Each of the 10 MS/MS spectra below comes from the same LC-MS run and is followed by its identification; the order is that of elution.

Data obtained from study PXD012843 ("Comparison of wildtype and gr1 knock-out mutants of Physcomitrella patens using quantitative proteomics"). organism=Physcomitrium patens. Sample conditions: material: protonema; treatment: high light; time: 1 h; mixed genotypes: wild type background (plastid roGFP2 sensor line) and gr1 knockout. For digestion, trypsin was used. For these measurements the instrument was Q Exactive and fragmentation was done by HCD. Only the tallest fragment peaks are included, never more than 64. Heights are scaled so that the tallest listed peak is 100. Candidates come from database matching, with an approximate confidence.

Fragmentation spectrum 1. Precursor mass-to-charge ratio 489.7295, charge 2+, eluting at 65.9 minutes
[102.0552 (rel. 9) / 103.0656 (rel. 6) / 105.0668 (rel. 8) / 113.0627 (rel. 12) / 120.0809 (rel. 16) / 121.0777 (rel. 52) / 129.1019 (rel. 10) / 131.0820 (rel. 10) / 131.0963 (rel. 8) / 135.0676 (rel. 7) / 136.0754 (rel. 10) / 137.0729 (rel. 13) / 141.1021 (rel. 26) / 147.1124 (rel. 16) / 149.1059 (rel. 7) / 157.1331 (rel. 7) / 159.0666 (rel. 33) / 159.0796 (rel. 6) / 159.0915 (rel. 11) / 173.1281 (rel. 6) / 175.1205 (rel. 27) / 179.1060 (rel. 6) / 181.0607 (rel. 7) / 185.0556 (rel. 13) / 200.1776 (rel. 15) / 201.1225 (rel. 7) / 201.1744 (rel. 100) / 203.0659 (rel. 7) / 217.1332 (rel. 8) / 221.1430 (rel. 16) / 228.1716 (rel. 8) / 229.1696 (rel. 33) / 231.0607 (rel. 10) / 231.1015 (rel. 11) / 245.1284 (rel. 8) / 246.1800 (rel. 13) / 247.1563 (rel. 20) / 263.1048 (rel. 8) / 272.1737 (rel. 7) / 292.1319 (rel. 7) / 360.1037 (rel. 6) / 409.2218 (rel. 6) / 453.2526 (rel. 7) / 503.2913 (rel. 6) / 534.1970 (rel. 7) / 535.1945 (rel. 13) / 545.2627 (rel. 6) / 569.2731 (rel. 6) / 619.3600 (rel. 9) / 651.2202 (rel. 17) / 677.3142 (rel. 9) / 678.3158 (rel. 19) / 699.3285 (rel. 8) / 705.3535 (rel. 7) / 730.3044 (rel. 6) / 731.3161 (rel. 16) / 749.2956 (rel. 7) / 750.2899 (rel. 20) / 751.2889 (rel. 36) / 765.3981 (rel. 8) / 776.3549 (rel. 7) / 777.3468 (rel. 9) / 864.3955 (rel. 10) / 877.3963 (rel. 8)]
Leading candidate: TGDGDWTVK
Match confidence: 90%
Peak identities: y1-H2O = 129.1019; a2 = 131.0820; y1 = 147.1124; immonium W = 159.0915; y2-H2O = 228.1716; y2 = 246.1800; y6 = 705.3535; y8 = 877.3963

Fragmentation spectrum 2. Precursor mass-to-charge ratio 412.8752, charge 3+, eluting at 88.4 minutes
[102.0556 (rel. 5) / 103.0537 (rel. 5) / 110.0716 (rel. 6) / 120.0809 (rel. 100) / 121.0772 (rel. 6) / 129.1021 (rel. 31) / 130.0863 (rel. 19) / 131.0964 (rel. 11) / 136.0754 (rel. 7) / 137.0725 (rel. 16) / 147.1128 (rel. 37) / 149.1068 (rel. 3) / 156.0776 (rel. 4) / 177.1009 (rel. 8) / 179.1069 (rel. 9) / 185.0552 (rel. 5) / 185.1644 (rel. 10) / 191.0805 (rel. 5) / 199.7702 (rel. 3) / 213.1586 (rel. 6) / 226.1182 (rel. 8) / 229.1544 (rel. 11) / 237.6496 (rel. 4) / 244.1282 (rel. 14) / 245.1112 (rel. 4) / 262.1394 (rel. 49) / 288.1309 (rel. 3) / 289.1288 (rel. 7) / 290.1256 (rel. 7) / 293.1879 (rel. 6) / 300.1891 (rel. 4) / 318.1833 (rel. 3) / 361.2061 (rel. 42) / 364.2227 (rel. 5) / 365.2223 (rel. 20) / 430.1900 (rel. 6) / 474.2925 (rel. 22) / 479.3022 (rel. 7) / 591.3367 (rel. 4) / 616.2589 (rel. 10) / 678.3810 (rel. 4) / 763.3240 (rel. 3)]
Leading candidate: DDKAEGFLVDK
Match confidence: 99%
Peak identities: immonium E = 102.0556; immonium F = 120.0809; y1-H2O = 129.1021; y1-NH3 = 130.0863; y1 = 147.1128; int LV-CO = 185.1644; int LV = 213.1586; y4^2+ = 237.6496; y2-H2O = 244.1282; y2-NH3 = 245.1112; y2 = 262.1394; int GFL = 318.1833; y3 = 361.2061; b4 = 430.1900; y4 = 474.2925; b6 = 616.2589; y6 = 678.3810; b7 = 763.3240

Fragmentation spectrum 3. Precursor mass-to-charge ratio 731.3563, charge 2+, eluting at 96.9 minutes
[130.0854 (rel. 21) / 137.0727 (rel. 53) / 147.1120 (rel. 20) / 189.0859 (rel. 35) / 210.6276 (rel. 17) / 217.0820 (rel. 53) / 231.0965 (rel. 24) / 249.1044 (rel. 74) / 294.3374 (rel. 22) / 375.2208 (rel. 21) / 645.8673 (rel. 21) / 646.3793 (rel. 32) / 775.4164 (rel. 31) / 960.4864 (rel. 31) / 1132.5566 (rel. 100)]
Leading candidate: DTIGDNAEGTIVEK
Match confidence: 99%
Peak identities: y1-NH3 = 130.0854; y1 = 147.1120; a2 = 189.0859; b2 = 217.0820; y3 = 375.2208; y6 = 646.3793; y7 = 775.4164; y9 = 960.4864; y11 = 1132.5566

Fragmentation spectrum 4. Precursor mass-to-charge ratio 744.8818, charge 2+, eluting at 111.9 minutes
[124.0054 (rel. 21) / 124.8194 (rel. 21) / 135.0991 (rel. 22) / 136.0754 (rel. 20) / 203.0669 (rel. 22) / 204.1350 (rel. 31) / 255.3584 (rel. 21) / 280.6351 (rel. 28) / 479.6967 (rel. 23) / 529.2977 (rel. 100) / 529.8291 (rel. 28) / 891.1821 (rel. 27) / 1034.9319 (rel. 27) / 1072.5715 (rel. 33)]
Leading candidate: DSLTTNTAGVPLDGK
Match confidence: 90%
Peak identities: b2 = 203.0669; y2 = 204.1350; y5 = 529.2977; y11 = 1072.5715

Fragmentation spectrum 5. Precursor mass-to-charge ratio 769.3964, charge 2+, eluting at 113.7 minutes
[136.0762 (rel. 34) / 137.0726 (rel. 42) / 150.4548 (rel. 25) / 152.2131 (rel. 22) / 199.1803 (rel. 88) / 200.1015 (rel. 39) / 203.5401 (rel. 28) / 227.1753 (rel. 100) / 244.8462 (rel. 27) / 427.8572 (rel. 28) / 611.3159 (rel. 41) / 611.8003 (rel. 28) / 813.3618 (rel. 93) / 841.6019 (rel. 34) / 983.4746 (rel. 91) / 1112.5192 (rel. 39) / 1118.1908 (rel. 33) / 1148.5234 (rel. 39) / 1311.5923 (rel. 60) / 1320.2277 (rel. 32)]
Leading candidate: LLAQEGLSDTAYTR
Match confidence: 90%
Peak identities: immonium Y = 136.0762; a2 = 199.1803; int AQ = 200.1015; b2 = 227.1753; y5 = 611.3159; y11-H2O^2+ = 611.8003; y7 = 813.3618; y9 = 983.4746; y10 = 1112.5192; y12 = 1311.5923

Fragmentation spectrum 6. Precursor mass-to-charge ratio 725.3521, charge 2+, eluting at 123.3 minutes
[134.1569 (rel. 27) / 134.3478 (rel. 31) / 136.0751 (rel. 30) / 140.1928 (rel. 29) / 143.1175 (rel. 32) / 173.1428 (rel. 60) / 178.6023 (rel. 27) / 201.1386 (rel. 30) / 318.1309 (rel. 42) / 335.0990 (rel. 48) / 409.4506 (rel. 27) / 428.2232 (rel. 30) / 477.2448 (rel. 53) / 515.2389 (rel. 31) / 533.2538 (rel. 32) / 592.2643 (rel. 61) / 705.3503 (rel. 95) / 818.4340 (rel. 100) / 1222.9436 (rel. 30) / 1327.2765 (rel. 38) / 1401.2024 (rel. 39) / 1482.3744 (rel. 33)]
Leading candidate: TTDWQLIDSGSAR
Match confidence: 90%
Peak identities: b3 = 318.1309; y5 = 477.2448; y6 = 592.2643; y7 = 705.3503; y8 = 818.4340

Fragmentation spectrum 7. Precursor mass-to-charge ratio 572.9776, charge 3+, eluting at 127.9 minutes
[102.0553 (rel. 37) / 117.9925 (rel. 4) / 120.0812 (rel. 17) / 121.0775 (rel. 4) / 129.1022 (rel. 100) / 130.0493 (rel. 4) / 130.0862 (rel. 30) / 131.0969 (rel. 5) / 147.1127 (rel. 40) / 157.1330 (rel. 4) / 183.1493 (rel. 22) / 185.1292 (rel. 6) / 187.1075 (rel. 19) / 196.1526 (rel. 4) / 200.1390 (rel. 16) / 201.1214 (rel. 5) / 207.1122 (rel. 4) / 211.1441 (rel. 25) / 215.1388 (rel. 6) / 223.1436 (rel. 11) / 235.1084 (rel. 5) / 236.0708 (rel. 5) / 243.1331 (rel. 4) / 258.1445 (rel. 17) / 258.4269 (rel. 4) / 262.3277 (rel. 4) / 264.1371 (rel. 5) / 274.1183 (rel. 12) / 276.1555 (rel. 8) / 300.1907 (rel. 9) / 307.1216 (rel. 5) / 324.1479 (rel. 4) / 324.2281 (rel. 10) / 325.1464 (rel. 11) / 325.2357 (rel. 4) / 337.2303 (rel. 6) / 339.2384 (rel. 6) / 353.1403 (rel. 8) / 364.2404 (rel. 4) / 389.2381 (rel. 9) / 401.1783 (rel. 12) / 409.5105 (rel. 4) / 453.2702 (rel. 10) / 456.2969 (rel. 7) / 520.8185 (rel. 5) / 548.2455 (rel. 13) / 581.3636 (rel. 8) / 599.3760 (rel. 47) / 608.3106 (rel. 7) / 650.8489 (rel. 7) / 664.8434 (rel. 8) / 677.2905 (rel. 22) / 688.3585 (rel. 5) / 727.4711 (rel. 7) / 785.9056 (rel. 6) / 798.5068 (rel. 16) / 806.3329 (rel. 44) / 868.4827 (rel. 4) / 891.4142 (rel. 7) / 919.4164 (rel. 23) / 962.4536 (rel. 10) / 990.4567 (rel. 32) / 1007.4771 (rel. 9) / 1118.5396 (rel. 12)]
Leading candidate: RDEFEELAKPILEK
Match confidence: 99%
Peak identities: immonium E = 102.0553; immonium F = 120.0812; y1-H2O = 129.1022; y1-NH3 = 130.0862; y1 = 147.1127; int LA-CO = 157.1330; int PI-CO = 183.1493; int LA = 185.1292; int AK = 200.1390; int PI = 211.1441; int EL-CO = 215.1388; int EL = 243.1331; y2-H2O = 258.1445; y2 = 276.1555; y5^2+ = 300.1907; int PIL = 324.2281; int KPI = 339.2384; y6^2+ = 364.2404; y3 = 389.2381; b3 = 401.1783; int PILE = 453.2702; y8^2+ = 456.2969; y9^2+ = 520.8185; b4 = 548.2455; y5-H2O = 581.3636; y5 = 599.3760; b10^2+ = 608.3106; b11^2+ = 664.8434; b5 = 677.2905; y6 = 727.4711; b13^2+ = 785.9056; y7 = 798.5068; b6 = 806.3329; a7 = 891.4142; b7 = 919.4164; a8 = 962.4536; b8 = 990.4567; b9 = 1118.5396

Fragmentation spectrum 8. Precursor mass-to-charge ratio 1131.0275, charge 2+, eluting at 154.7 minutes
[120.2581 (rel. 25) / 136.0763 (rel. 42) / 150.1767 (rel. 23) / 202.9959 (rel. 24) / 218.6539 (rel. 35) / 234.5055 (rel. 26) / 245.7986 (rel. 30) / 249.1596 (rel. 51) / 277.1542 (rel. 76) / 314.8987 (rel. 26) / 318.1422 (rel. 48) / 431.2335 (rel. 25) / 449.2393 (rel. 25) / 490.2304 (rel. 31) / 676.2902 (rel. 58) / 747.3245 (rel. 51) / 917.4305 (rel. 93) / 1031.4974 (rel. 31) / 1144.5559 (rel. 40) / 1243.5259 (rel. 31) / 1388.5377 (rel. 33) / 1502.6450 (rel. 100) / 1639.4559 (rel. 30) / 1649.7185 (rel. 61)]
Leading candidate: LYATYFGGDENLGLAADDEAR
Match confidence: 90%
Peak identities: immonium Y = 136.0763; a2 = 249.1596; b2 = 277.1542; b4-H2O = 431.2335; b4 = 449.2393; y4 = 490.2304; y6 = 676.2902; y7 = 747.3245; y9 = 917.4305; y11 = 1144.5559

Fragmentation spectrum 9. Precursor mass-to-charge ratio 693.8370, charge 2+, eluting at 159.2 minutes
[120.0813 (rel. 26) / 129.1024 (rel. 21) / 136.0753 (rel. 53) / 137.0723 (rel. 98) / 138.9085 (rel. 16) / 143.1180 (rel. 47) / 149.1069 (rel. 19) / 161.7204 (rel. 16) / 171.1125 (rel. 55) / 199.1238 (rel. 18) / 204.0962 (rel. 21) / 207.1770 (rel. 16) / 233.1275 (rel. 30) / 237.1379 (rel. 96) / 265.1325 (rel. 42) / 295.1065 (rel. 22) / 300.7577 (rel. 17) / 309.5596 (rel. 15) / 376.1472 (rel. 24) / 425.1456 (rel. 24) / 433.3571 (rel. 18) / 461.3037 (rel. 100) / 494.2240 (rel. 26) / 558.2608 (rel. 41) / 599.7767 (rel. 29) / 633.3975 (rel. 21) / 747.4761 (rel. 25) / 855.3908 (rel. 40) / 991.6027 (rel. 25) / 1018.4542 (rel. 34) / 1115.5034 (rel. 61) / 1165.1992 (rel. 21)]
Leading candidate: GLTPYDFVESMK
Match confidence: 90%
Peak identities: immonium F = 120.0813; y1-H2O = 129.1024; immonium Y = 136.0753; a2 = 143.1180; b2 = 171.1125; int PYD = 376.1472; y4 = 494.2240; y9^2+ = 558.2608; y10-H2O^2+ = 599.7767; y7 = 855.3908; y8 = 1018.4542; y9 = 1115.5034

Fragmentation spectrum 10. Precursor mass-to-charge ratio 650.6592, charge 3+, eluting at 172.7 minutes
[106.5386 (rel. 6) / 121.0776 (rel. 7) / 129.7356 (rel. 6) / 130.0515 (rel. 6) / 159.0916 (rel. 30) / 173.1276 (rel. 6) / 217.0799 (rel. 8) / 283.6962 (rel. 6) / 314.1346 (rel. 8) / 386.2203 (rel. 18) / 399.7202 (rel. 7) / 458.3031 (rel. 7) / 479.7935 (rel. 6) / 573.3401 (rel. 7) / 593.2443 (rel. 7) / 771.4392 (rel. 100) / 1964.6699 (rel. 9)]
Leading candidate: DTWTFESQALPTDLVAR
Match confidence: 90%
Peak identities: immonium W = 159.0916; b2 = 217.0799; int PTD = 314.1346; y7^2+ = 386.2203; y4 = 458.3031; y5 = 573.3401; y7 = 771.4392